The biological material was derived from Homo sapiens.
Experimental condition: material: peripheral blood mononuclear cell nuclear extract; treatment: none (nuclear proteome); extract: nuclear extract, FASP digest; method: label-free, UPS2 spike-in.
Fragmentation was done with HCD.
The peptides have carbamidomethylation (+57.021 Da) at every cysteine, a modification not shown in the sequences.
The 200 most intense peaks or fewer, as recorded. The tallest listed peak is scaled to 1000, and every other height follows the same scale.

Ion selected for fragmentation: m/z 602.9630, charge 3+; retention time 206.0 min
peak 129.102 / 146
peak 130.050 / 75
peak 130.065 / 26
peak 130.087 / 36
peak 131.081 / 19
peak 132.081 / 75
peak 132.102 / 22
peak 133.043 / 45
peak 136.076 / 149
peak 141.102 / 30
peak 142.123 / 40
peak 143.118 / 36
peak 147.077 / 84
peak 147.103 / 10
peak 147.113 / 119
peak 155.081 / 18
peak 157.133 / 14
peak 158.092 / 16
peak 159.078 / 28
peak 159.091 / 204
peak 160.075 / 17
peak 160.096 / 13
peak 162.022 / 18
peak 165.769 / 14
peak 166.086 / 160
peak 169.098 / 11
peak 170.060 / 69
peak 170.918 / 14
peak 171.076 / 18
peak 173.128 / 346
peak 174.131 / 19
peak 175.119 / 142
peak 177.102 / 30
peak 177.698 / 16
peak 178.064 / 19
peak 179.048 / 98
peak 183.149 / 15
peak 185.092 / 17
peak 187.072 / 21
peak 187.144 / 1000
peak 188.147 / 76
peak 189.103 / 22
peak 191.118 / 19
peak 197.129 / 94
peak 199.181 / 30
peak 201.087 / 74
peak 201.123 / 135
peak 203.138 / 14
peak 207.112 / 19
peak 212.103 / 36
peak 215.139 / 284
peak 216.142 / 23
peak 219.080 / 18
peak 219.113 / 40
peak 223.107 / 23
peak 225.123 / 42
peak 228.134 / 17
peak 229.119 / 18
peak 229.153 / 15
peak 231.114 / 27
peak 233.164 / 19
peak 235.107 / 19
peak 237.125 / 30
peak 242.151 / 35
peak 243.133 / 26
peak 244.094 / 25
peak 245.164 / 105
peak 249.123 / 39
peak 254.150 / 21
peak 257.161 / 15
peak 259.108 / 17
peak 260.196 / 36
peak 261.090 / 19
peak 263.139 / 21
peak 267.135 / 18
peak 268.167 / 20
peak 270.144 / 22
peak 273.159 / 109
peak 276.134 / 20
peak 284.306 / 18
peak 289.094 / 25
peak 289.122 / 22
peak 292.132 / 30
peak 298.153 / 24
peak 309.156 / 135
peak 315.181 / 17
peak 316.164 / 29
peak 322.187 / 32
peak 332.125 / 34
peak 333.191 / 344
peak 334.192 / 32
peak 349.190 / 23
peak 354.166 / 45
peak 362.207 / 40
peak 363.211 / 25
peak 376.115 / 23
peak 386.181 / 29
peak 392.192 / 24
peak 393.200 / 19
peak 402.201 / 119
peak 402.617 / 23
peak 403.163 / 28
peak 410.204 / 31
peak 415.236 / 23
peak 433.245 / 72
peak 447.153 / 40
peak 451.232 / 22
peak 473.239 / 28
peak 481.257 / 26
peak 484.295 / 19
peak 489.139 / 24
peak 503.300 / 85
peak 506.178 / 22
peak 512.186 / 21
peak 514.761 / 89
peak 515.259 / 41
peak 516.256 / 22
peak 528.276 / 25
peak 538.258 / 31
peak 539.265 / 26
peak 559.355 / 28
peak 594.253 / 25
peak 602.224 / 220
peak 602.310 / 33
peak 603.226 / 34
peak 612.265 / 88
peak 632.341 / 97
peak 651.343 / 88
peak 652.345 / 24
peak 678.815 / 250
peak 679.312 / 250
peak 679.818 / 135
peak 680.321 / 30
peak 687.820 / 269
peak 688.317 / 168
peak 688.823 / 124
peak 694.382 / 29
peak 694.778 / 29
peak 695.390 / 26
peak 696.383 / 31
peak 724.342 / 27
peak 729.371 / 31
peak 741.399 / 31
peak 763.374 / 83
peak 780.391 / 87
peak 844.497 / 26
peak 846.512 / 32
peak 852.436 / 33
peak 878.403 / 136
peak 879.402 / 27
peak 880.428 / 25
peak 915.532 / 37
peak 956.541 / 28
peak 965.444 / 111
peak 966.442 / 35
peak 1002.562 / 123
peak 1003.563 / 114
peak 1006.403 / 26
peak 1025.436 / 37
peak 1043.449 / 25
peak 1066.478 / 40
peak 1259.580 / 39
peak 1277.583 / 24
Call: TIFAPPNTSDMEAVWK [0.99]
Formula: C82H123N19O25S
Theoretical neutral mass: 1805.8658 Da
Explained intensity: 52%
Backbone bonds with an ion: 12 of 15
Order taken from the database: T1-I2, P6-N7, A13-V14
Fragment annotation: y1 147.113; y2 333.191; y4 503.300; y5 632.341; y6 763.374; y7 878.403; y8 965.444; y9 1066.478; y11 1277.583; y12(2+) 687.820; b2 215.139; b3 362.207; b4 433.245; b7 741.399; y1-H2O 129.102; y1-NH3 130.087; y2-H2O 315.181; y2-NH3 316.164; y11-H2O 1259.580; y12-H2O(2+) 678.815; y12-NH3(2+) 679.312; b2-H2O 197.129; b4-H2O 415.236; a2 187.144; int. AP-CO 141.102; int. AP 169.098; int. FA-CO 191.118; int. EA 201.087; int. PN 212.103; int. FA 219.113; int. ME 261.090; int. PPN 309.156; int. MEA 332.125; int. DME 376.115; int. PPNT 410.204; int. DMEA 447.153; int. PPNTSD 612.265; immonium W 159.091; immonium W M+1 160.096; a2 M+1 188.147; b2 M+1 216.142; y2 M+1 334.192; y12-NH3(2+) M+1 679.818; y12-NH3(2+) M+2 680.321; y12(2+) M+1 688.317; y12(2+) M+2 688.823; y7 M+1 879.402; y8 M+1 966.442